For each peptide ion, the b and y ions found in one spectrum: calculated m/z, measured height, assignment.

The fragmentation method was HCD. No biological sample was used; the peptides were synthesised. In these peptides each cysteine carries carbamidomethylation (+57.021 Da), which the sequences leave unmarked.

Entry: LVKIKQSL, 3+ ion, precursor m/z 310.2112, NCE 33
132.102	100	y1
213.160	12	b2
219.134	38	y2
341.255	27	b3
347.193	32	y3
358.737	27	y6++
454.339	10	b4
475.287	80	y4
588.372	50	y5
716.466	37	y6

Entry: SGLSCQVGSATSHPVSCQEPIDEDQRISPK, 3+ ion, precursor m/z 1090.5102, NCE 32
147.113	3	y1
244.166	15	y2
258.145	21	b3
331.198	8	y3
345.177	16	b4
505.208	11	b5
544.273	5	y9++
633.266	12	b6
649.341	35	y11++
728.441	49	y6
732.334	17	b7
843.468	7	y7
901.423	11	y15++
947.425	4	b10
972.511	25	y8
999.483	41	y17++
1068.013	13	y18++
1087.538	15	y9
1111.529	11	y19++
1162.053	21	y20++
1197.571	21	y21++
1241.087	16	y22++
1269.598	100	y23++
1272.564	9	b13
1297.675	44	y11
1319.132	43	y24++
1383.162	13	y25++
1463.177	9	y26++
1468.685	7	b15
1506.693	9	y27++
1554.776	5	y13
1801.839	8	y15
1997.960	9	y17

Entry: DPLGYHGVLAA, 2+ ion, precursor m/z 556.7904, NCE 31
161.092	96	y2
213.087	41	b2
274.176	13	y3
326.171	22	b3
342.161	1	b6++
370.672	23	b7++
383.193	11	b4
420.206	60	b8++
476.748	55	b9++
499.277	9	y10++
512.267	28	b10++
546.256	5	b5
567.325	8	y6
683.315	9	b6
730.388	5	y7
740.336	22	b7
787.410	36	y8
839.405	100	b8
900.494	19	y9
952.489	74	b9
1023.526	15	b10

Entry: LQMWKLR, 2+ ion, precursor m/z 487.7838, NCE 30
175.119	10	y1
242.150	41	b2
288.203	8	y2
301.692	1	y4++
367.213	12	y5++
373.190	5	b3
416.298	12	y3
431.242	15	y6++
602.377	35	y4
733.418	100	y5
861.476	10	y6

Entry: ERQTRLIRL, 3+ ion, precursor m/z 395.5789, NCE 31
132.102	12	y1
201.147	4	y3++
257.689	8	y4++
286.151	16	b2
288.203	34	y2
335.740	14	y5++
336.183	62	b5++
386.264	44	y6++
392.725	22	b6++
401.287	100	y3
414.210	12	b3
449.267	44	b7++
450.293	86	y7++
514.371	88	y4
515.257	18	b4

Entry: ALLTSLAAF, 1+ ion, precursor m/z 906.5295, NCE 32
185.128	85	b2
298.213	100	b3
399.260	60	b4
486.292	87	b5
599.376	33	b6
670.413	33	b7

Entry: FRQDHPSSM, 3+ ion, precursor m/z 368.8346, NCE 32
150.058	26	y1
304.177	8	b2
342.664	26	b5++
391.191	6	b6++
432.235	3	b3
434.707	13	b7++
478.223	6	b8++
547.262	93	b4
684.321	100	b5

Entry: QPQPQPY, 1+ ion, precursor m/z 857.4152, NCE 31
182.081	8	y1
226.119	100	b2
279.134	76	y2
354.177	40	b3
407.193	5	y3
451.230	29	b4
504.245	25	y4
579.289	6	b5
632.304	8	y5

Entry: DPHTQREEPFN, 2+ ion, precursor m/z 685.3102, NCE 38
133.061	14	y1
213.087	5	b2
280.129	13	y2
350.146	19	b3
368.180	7	b6++
377.182	52	y3
497.223	6	b8++
579.270	30	y9++
619.283	16	b10++
627.797	14	y10++
791.368	9	y6
919.427	28	y7
993.438	8	b8
1020.474	100	y8
1157.533	22	y9

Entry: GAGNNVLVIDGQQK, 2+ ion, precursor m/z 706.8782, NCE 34
129.066	15	b2
147.113	6	y1
186.087	11	b3
275.171	20	y2
300.130	8	b4
403.230	4	y3
460.251	75	y4
513.242	16	b6
575.278	56	y5
688.362	75	y6
725.394	3	b8
787.431	66	y7
900.515	100	y8
999.583	19	y9
1113.626	9	y10